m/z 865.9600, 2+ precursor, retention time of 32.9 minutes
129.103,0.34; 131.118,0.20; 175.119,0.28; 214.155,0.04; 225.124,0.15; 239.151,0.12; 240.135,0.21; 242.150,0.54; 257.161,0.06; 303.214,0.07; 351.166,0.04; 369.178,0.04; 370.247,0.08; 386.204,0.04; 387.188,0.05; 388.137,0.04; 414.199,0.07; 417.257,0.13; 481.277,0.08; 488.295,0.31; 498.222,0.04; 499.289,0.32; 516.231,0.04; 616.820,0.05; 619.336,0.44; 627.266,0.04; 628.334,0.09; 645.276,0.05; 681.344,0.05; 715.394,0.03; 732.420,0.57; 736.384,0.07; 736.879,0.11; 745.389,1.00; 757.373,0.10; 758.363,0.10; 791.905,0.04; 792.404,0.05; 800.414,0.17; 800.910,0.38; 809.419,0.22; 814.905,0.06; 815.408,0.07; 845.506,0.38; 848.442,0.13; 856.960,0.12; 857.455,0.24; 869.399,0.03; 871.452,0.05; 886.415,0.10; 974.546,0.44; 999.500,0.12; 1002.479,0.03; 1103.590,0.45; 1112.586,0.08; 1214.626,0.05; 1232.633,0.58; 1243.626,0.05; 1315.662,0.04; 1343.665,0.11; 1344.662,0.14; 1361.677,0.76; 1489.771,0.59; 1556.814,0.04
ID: IQKEEEEILMANKR
Confidence in the match: secure
PTMs: none
Formula: C73H127N21O25S
Mass error: +1.3 ppm
Fragment annotation: y1 at 175.119 | a2 at 214.155 | b2-NH3 at 225.124 | b2 at 242.150 | int(QK) at 257.161 | y2 at 303.214 | int(KEE-H2O) at 369.178 | b3 at 370.247 | int(QKE) at 386.204 | int(KEE) at 387.188 | int(EEE) at 388.137 | y3 at 417.257 | b4-H2O at 481.277 | y4 at 488.295 | b4 at 499.289 | int(KEEE) at 516.231 | y10²⁺ at 616.820 | y5 at 619.336 | b5 at 628.334 | y11²⁺ at 681.344 | y6-NH3 at 715.394 | y6 at 732.420 | y12-H2O²⁺ at 736.384 | y12-NH3²⁺ at 736.879 | y12²⁺ at 745.389 | b6 at 757.373 | y13-H2O²⁺ at 800.414 | y13-NH3²⁺ at 800.910 | y13²⁺ at 809.419 | y7 at 845.506 | precursor-H2O²⁺ at 856.960 | precursor-NH3²⁺ at 857.455 | b7-NH3 at 869.399 | b7 at 886.415 | y8 at 974.546 | b8 at 999.500 | y9 at 1103.590 | b9 at 1112.586 | y10-H2O at 1214.626 | y10 at 1232.633 | b10 at 1243.626 | y11-H2O at 1343.665 | y11-H2O M+1 at 1344.662 | y11 at 1361.677 | y12 at 1489.771 | b13 at 1556.814

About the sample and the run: Taxon: Homo sapiens. Proteins were proteolysed with trypsin. Fragmentation type: HCD.